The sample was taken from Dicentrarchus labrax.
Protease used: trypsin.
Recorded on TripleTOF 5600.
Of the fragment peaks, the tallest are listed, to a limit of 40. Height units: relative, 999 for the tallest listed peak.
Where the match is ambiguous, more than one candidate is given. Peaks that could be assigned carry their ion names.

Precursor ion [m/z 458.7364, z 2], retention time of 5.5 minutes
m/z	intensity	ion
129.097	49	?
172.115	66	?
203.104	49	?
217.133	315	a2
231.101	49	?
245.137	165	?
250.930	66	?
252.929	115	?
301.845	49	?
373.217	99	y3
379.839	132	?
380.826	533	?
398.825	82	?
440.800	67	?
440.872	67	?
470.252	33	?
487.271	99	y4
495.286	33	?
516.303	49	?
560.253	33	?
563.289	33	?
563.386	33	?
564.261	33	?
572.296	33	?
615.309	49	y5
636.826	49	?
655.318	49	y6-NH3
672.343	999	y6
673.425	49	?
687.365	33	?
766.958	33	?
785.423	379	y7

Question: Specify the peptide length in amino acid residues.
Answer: 8 residues in total.

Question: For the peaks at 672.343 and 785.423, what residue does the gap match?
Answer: The gap amounts to 113.080; the matching residue is leucine or isoleucine (L/I) at residue mass 113.084.

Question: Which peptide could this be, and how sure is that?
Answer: MLGQNPTR
Confidence: 0.99